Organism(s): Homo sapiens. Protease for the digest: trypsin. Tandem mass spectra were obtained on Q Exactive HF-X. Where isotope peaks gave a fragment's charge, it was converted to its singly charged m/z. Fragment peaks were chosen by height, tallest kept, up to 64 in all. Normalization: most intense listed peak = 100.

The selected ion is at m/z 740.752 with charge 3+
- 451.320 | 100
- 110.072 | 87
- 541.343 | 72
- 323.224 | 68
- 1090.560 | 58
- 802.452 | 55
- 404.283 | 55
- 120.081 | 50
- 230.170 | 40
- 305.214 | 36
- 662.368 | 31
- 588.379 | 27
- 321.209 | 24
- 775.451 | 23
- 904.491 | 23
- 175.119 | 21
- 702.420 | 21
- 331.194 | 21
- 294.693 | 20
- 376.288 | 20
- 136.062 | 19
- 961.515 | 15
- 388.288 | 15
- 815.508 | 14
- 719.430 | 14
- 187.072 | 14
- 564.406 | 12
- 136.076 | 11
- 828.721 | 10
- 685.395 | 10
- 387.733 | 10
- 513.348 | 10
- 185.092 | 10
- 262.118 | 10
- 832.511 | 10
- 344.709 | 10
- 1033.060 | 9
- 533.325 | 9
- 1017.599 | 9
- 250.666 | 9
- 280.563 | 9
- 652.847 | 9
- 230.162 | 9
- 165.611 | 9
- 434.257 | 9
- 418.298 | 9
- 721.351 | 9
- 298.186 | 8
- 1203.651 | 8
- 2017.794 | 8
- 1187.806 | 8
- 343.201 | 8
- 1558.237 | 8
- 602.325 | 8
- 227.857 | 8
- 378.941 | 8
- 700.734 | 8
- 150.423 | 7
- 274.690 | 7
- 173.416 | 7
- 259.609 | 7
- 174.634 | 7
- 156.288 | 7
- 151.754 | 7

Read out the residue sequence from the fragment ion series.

From precursor m/z 740.752 and charge 3+, the neutral mass comes to 2219.234 Da.

The y ladder begins at 19.018 (water plus a proton) and is read from the C-terminus:
y1 451.320: +432.302 = K(+304.21)
y2 588.379: +137.059 = H
y3 702.420: +114.041 = N
y4 815.508: +113.088 = L/I
y6 1017.599: +202.091 = a gap that fits A + M, or C + V, or T + T (order open)
Delta mass, final y ion to intact peptide (MH+): 1202.64 = a gap, not read here

b series, N-terminal end first, starting from the mass of a proton (1.007):
b1 404.283: +403.276 = V with the terminal +304.21
b2 533.325: +129.042 = E
b3 662.368: +129.043 = E
b4 775.451: +113.083 = L/I
b5 904.491: +129.040 = E
b6 961.515: +57.024 = G
b7 1090.560: +129.045 = E
b8 1203.651: +113.091 = L/I

That gives [TMTpro]-VEELEGEL<gap 202.091>LNHK[TMTpro]; these steps do not settle the rest. Each L may be isoleucine.

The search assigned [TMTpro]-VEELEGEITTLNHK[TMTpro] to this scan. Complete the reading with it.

- TT: calculated 202.095, observed 202.091
The whole peptide comes to 2219.229 Da, against 2219.234 measured.

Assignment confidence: near certain
Fragment ions: 451.320 y1, 588.379 y2, 294.693 y2^2, 702.420 y3, 815.508 y4, 1017.599 y6, 404.283 b1, 533.325 b2, 662.368 b3, 775.451 b4, 904.491 b5, 961.515 b6, 1090.560 b7, 1203.651 b8, 685.395 y3-NH3, 343.201 y3-NH3^2, 376.288 a1, 187.072 int. EG, 110.072 H immonium, 305.214 cleaved tag